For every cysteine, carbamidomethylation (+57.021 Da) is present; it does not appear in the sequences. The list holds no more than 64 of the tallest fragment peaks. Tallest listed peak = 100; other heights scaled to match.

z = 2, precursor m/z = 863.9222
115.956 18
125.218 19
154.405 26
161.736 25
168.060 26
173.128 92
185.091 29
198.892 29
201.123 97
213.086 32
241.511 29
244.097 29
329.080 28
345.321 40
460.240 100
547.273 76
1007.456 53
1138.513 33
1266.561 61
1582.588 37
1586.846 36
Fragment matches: y4+ 460.240 | y5+ +S 547.273 | y9+ 1007.456 | y10+ +M 1138.513 | y12+ +GA 1266.561 | b2+ +SL 201.123 | a2+ 173.128 | int SP 185.091
Match: SLLFGAMSEMISPSEK
How sure: fairly high
Molecular formula: C75H123N17O25S2 | Calculated mass: 1725.8317 Da | Precursor error: -1.1 ppm | Share of listed intensity explained: 59% | Stretches of unproven order: S1-L2, L3-F4, G5-A6, S8-I11, P13-K16

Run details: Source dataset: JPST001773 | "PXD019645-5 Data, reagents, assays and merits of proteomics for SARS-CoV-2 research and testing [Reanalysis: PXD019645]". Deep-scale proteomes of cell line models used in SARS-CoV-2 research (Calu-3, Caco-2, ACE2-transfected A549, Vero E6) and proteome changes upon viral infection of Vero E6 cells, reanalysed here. Protein cleavage by trypsin. Measurements were performed with Orbitrap Fusion Lumos as the instrument.